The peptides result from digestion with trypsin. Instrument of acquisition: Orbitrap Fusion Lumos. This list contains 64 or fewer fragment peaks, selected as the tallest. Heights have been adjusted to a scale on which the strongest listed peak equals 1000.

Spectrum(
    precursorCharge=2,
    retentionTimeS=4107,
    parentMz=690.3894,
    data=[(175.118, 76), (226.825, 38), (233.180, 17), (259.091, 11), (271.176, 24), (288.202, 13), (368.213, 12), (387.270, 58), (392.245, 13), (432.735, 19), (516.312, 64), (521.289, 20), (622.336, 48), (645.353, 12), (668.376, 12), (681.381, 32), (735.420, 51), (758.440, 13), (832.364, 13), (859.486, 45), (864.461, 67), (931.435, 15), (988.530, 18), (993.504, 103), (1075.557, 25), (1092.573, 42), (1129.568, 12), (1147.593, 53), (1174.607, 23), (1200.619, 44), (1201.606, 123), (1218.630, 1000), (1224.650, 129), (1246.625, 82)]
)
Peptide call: [TMTpro]-SETLEEVLR
Estimated probability: 99%
Next best: none found
Formula: C53[13C]7H103N13[15N]2O21
Monoisotopic mass: 1378.7628 Da
Mass error: +1.0 ppm
Matched intensity: 30%
Peptide ends: one end was not made by the enzyme
Stretches of unproven order: none
Identified fragments:
mz,ion
175.118,y1+
271.176,y2-NH3+
288.202,y2+
387.270,y3+
392.245,b1+
516.312,y4+
521.289,b2+
622.336,b3+
645.353,y5+
681.381,precursor-H2O++
735.420,b4+
758.440,y6+
859.486,y7+
864.461,b5+
988.530,y8+
993.504,b6+
1092.573,b7+